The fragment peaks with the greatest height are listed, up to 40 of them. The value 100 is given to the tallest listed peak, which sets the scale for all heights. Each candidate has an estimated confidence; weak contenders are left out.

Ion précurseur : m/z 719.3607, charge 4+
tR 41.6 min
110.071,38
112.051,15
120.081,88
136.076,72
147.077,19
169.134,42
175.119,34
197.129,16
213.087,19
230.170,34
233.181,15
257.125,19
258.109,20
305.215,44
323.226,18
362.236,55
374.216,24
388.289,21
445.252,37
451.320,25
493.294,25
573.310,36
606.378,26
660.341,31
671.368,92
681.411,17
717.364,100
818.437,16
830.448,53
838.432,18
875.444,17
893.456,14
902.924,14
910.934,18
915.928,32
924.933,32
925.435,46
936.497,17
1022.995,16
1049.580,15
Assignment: [TMTpro]-GPPDFSSDEEREPTPVLGSGAAAAGR [90%]
Molecular formula: C116[13C]7H193N33[15N]2O44 | Calculated mass: 2873.4116 Da | Backbone bonds with an ion: 11 of 25 | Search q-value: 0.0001 | Protein match: Lamina-associated polypeptide 2, isoform alpha (TMPO, P42166) | Location: 61-86 | Stretches of unproven order: P2-D4, S6-T14, P15-V16, G20-A21, A23-G25
Ions assigned:
  120.081 imm. F
  169.134 internal PV-CO
  175.119 y1
  197.129 internal PV
  213.087 internal PD
  305.215 cleaved tag
  362.236 b1
  374.216 y4
  445.252 y5
  573.310 y7
  660.341 y8
  671.368 b4
  717.364 y9
  818.437 b5
  830.448 y10
  875.444 y18-H2O++
  915.928 b14-H2O++
  924.933 b14++
  925.435 b14++ isotope
  1022.995 b16++

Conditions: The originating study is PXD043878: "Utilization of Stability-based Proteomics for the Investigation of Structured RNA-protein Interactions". Organism: Homo sapiens. Digestion protease: trypsin. Recorded with HCD fragmentation (instrument: Orbitrap Exploris 480).